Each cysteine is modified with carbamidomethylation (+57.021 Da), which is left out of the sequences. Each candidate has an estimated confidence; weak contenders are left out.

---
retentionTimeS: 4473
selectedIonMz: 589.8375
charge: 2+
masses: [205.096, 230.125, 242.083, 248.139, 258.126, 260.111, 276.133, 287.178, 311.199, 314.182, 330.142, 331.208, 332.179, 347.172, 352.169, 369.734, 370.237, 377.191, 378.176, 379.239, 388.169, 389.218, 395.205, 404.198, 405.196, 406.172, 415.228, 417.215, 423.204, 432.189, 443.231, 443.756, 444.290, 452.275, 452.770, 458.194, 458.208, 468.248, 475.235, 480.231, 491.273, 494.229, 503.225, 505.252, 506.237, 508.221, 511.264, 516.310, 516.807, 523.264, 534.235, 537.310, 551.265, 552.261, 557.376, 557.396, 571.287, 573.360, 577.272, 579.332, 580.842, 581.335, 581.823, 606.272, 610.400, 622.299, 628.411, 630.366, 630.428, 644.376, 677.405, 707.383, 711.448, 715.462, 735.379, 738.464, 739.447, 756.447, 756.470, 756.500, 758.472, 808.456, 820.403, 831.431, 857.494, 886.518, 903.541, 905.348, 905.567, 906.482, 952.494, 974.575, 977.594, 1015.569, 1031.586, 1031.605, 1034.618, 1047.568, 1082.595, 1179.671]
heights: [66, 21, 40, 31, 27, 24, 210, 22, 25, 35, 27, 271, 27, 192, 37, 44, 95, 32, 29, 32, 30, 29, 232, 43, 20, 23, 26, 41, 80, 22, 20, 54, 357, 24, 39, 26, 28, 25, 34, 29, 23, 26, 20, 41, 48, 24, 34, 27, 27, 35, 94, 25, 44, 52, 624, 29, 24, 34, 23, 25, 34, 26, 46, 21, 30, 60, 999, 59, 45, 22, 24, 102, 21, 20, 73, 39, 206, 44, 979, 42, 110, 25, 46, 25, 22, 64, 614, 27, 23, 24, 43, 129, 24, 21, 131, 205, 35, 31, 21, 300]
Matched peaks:
mz,ion
331.208,y3 +GVR
444.290,y4 +I
557.376,y5 +L
628.411,y6 +A
756.470,y7 +Q
903.541,y8 +F
452.275,y8^2
974.575,y9 +A
1031.605,y10 +G
516.310,y10^2
205.096,b2 +FG
276.133,b3 +A
423.204,b4 +F
551.265,b5 +Q
622.299,b6 +A
735.379,b7 +L
314.182,y3-17
739.447,y7-17
886.518,y8-17
443.756,y8-17^2
258.126,b3-18
405.196,b4-18
534.235,b5-17
831.431,b8-17
248.139,a3
395.205,a4
523.264,a5
707.383,a7
580.842,precursor-18^2
581.335,precursor-17^2
347.172,internal AFQ
516.807,y10^2 M+1
What it could be:
1) FGAFQALIGVR [firm]
Modified residues: none; Intensity explained: 70%; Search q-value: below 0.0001; Neutral mass: 1177.660 Da

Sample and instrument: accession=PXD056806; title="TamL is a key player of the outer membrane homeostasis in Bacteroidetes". The sample was sourced from Flavobacterium johnsoniae. Conditions of this sample: medium: CYE medium. The enzyme used for digestion was trypsin. For these measurements the instrument was timsTOF Pro.